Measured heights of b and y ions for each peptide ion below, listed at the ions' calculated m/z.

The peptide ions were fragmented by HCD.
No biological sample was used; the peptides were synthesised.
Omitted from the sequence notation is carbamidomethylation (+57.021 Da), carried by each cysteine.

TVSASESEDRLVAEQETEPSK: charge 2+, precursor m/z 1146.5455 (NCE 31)
147.113 [9] = y1+
201.123 [6] = b2+
234.145 [13] = y2+
288.155 [2] = b3+
331.198 [100] = y3+
359.193 [2] = b4+
460.240 [6] = y4+
561.288 [11] = y5+
690.330 [6] = y6+
693.865 [3] = y12++
737.855 [2] = b14++
801.884 [1] = b15++
818.389 [6] = y7+
859.416 [4] = y15++
866.405 [1] = b16++
906.369 [2] = b9+
947.432 [5] = y8+
967.453 [3] = y17++
1002.971 [2] = y18++
1018.469 [11] = y9+
1046.487 [12] = y19++
1062.470 [2] = b10+
1117.537 [3] = y10+
1175.554 [3] = b11+
1230.621 [2] = y11+
1274.622 [18] = b12+
1345.659 [8] = b13+
1386.722 [7] = y12+
1474.702 [13] = b14+
1602.761 [4] = b15+
1717.824 [2] = y15+
1731.803 [9] = b16+
1832.851 [4] = b17+
1933.899 [9] = y17+
1961.893 [28] = b18+

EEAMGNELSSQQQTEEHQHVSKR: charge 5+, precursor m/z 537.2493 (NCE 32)
175.119 [27] = y1+
259.092 [16] = b2+
330.130 [23] = b3+
390.246 [21] = y3+
417.546 [6] = y10+++
446.249 [20] = y7++
461.170 [8] = b4+
489.314 [11] = y4+
502.918 [7] = y12+++
510.770 [24] = y8++
545.605 [9] = y13+++
574.615 [16] = y14+++
575.292 [38] = y9++
603.626 [33] = y15+++
625.815 [100] = y10++
632.234 [15] = b6+
641.321 [8] = y16+++
689.845 [51] = y11++
741.356 [9] = y19+++
753.874 [52] = y12++
761.277 [37] = b7+
817.903 [16] = y13++
861.419 [16] = y14++
904.935 [19] = y15++

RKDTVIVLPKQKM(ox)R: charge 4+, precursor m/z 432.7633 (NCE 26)
175.119 [7] = y1+
200.619 [3] = b3++
251.143 [5] = b4++
268.490 [1] = y6+++
285.203 [2] = b2+
289.658 [2] = y4++
300.677 [16] = b5++
306.185 [2] = y7+++
322.154 [2] = y2+
339.208 [2] = y8+++
353.705 [3] = y5++
357.219 [12] = b6++
376.902 [14] = y9+++
400.230 [11] = b3+
402.231 [100] = y6++
406.753 [8] = b7++
409.925 [1] = y10+++
450.249 [6] = y3+
458.773 [54] = y7++
463.295 [2] = b8++
501.278 [12] = b4+
508.308 [97] = y8++
564.850 [89] = y9++
578.308 [7] = y4+
600.346 [30] = b5+
614.384 [7] = y10++
664.908 [1] = y11++
706.403 [1] = y5+
713.430 [6] = b6+
803.456 [13] = y6+
812.499 [3] = b7+
916.540 [2] = y7+
925.583 [2] = b8+

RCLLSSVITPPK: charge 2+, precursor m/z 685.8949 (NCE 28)
147.113 [10] = y1+
244.166 [11] = y2+
341.218 [100] = y3+
408.723 [1] = b7++
442.266 [10] = y4+
465.266 [2] = b8++
515.789 [6] = b9++
564.316 [5] = b10++
816.440 [9] = b7+
929.524 [15] = b8+
1030.571 [79] = b9+

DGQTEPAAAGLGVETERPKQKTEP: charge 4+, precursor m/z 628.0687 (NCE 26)
116.071 [15] = y1+
173.056 [4] = b2+
301.114 [11] = b3+
402.162 [4] = b4+
531.205 [4] = b5+
556.969 [6] = y15+++
580.648 [4] = y16+++
607.330 [9] = y10++
628.006 [49] = y18+++
660.357 [100] = y19+++
671.852 [7] = y11++
721.386 [7] = y12++
737.053 [5] = y21+++
749.897 [37] = y13++
806.439 [7] = y14++
834.949 [19] = y15++
870.468 [12] = y16++
905.987 [6] = y17++
990.031 [13] = y19++

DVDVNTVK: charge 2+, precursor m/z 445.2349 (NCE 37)
147.113 [40] = y1+
215.103 [60] = b2+
246.181 [29] = y2+
330.130 [13] = b3+
347.229 [31] = y3+
461.272 [38] = y4+
560.340 [29] = y5+
675.367 [100] = y6+

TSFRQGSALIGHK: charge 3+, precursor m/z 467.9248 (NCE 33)
147.113 [42] = y1+
189.087 [27] = b2+
227.642 [5] = y4++
284.172 [21] = y2+
341.193 [47] = y3+
454.277 [56] = y4+
533.809 [10] = y10++
567.361 [22] = y5+
607.344 [100] = y11++
638.398 [20] = y6+
650.860 [99] = y12++
677.337 [17] = b6+
764.369 [11] = b7+
835.406 [33] = b8+
948.490 [12] = b9+

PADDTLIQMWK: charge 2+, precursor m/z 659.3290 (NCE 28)
147.113 [67] = y1+
169.097 [97] = b2+
284.124 [54] = b3+
333.192 [50] = y2+
399.151 [78] = b4+
464.233 [47] = y3+
500.199 [27] = b5+
592.291 [64] = y4+
613.283 [49] = b6+
705.375 [60] = y5+
726.367 [33] = b7+
818.459 [45] = y6+
854.425 [27] = b8+
919.507 [51] = y7+
985.466 [17] = b9+
1034.534 [39] = y8+
1149.561 [100] = y9+
1171.545 [12] = b10+
1220.598 [51] = y10+

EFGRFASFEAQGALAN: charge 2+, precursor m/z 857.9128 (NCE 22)
133.061 [10] = y1+
204.098 [8] = y2+
277.118 [2] = b2+
317.182 [16] = y3+
388.219 [4] = y4+
445.241 [11] = y5+
490.241 [3] = b4+
571.767 [3] = b10++
573.299 [11] = y6+
635.796 [15] = b11++
644.336 [11] = y7+
664.307 [37] = b12++
699.826 [100] = b13++
708.346 [20] = b6+
719.857 [3] = y14++
756.367 [78] = b14++
773.379 [6] = y8+
791.886 [51] = b15++
795.378 [10] = b7+
942.447 [15] = b8+
1007.479 [3] = y10+
1071.489 [17] = b9+
1142.526 [22] = b10+
1270.585 [28] = b11+
1327.607 [5] = b12+
1398.644 [23] = b13+
1511.728 [4] = b14+

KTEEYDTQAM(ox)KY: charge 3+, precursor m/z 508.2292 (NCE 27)
182.081 [15] = y1+
229.109 [1] = y3++
230.150 [5] = b2+
264.628 [7] = y4++
310.176 [36] = y2+
326.153 [1] = b5++
328.657 [6] = y5++
359.193 [9] = b3+
379.181 [12] = y6++
383.666 [6] = b6++
434.190 [20] = b7++
436.695 [1] = y7++
457.212 [29] = y3+
488.235 [49] = b4+
498.219 [2] = b8++
518.226 [1] = y8++
528.249 [100] = y4+
533.738 [3] = b9++
607.256 [1] = b10++
651.298 [34] = b5+
656.307 [29] = y5+
671.303 [2] = b11++
757.355 [14] = y6+
766.325 [79] = b6+
867.373 [17] = b7+
872.382 [5] = y7+
995.432 [5] = b8+
1066.469 [2] = b9+
1213.504 [2] = b10+

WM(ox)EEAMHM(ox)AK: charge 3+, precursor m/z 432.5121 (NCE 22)
147.113 [5] = y1+
218.150 [2] = y2+
251.626 [5] = y4++
317.146 [3] = y5++
334.122 [4] = b2+
352.665 [5] = y6++
365.185 [6] = y3+
417.186 [5] = y7++
466.175 [1] = b7++
481.707 [20] = y8++
502.244 [15] = y4+
539.693 [2] = b8++
555.225 [100] = y9++
575.212 [4] = b9++
592.207 [2] = b4+
633.285 [2] = y5+
663.244 [2] = b5+
704.322 [4] = y6+
833.364 [1] = y7+

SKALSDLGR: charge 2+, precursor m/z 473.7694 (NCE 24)
175.119 [4] = y1+
216.134 [37] = b2+
232.140 [1] = y2+
287.171 [12] = b3+
345.224 [10] = y3+
400.255 [9] = b4+
430.253 [10] = y8++
460.251 [7] = y4+
547.283 [29] = y5+
602.314 [2] = b6+
660.367 [38] = y6+
731.405 [100] = y7+

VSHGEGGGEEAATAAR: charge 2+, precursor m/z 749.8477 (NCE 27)
175.119 [2] = y1+
324.167 [17] = b3+
381.188 [6] = b4+
418.241 [3] = y4+
489.278 [3] = y5+
510.231 [14] = b5+
560.315 [5] = y6+
567.252 [3] = b6+
624.274 [3] = b7+
656.797 [100] = y14++
681.295 [2] = b8+
689.358 [4] = y7+
700.313 [26] = y15++
810.338 [3] = b9+
818.400 [2] = y8+
875.422 [6] = y9+
932.443 [7] = y10+
939.380 [2] = b10+
989.465 [24] = y11+
1010.417 [3] = b11+
1081.454 [2] = b12+
1118.507 [9] = y12+
1175.529 [40] = y13+
1253.539 [2] = b14+
1324.576 [2] = b15+